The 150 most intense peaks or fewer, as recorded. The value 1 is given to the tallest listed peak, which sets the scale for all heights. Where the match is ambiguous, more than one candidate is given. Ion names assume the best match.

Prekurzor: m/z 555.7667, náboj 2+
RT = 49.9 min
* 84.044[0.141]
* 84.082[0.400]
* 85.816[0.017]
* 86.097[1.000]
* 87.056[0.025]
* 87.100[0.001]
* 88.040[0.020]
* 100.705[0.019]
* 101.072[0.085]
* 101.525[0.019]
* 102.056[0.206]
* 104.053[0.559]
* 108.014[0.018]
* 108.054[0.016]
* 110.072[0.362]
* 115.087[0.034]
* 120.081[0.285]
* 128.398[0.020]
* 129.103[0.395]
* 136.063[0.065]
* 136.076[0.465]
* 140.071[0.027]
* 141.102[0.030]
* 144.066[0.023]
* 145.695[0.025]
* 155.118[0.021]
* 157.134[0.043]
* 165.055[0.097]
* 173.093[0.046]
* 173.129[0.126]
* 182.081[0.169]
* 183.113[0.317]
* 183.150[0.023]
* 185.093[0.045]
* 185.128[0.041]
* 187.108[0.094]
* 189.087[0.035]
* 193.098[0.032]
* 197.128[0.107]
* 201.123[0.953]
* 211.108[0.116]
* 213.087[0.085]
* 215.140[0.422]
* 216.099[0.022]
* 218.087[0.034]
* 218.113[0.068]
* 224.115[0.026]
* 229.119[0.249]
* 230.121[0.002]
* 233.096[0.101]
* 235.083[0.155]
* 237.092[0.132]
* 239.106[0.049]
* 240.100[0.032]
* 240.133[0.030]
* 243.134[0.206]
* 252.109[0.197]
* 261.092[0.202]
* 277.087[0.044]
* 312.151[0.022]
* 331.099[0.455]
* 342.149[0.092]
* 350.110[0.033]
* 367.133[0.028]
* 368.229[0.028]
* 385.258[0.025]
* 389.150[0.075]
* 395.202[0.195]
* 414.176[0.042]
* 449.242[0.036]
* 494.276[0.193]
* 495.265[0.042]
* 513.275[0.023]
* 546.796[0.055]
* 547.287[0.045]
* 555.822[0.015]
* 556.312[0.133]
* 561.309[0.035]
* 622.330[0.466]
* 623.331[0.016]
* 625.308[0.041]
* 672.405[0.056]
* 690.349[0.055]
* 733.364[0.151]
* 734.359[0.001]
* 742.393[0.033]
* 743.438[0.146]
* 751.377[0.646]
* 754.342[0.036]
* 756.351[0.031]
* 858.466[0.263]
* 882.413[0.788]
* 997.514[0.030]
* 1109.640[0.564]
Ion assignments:
ion	m/z
a2	201.123
y7	882.413
y6	751.377
imm. M	104.053
y5	622.330
imm. Y	136.076
b2	229.119
a1	102.056
y3	395.202
y4	494.276
y1	182.081
y6-H2O	733.364
imm. E-H2O	84.044
b2-H2O	211.108
b3-H2O	342.149
imm. Q	101.072
internal MEQ	389.150
y2	239.106
internal EQVR	513.275
y5 isotope	623.331
b2 isotope	230.121
y6-NH3	734.359
Proposed peptides:
- EVMEQVRGY (0.99)
Error: +1.2 ppm | Matched intensity: 42% | Bond coverage: 7 of 8 | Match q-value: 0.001

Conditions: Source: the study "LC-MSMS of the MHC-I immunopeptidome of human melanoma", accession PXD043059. organism=Homo sapiens. The sample: extract: MHC class I immunoprecipitated peptides. Measurement was carried out with no protease digestion. Spectra from orbitrap.